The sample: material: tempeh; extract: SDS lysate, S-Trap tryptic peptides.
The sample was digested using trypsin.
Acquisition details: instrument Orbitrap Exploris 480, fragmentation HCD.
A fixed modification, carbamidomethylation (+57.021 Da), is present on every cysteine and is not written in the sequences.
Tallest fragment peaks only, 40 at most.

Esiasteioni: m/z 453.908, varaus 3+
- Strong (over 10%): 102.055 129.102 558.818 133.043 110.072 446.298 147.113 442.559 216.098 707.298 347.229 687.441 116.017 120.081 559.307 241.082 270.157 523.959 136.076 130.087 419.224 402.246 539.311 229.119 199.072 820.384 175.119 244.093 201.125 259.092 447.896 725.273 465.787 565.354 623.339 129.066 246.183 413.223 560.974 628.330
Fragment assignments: 102.055: imm. E, 129.102: y_1-H2O, 558.818: y_11++, 446.298: y_4, 147.113: y_1, 216.098: a_2, 347.229: y_3, 687.441: y_7, 130.087: y_1-NH3, 244.093: b_2, 465.787: y_9++, 623.339: y_12++, 246.183: y_2
First choice: NEGEDKGAIVTVK
Match confidence: 0.99
Mods: none; Calculated mass: 1358.7042 Da; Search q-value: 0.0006; Peptide ends: one end was not made by the enzyme; Order not shown by the fragments: G3-E4, D5-K6, G7-I9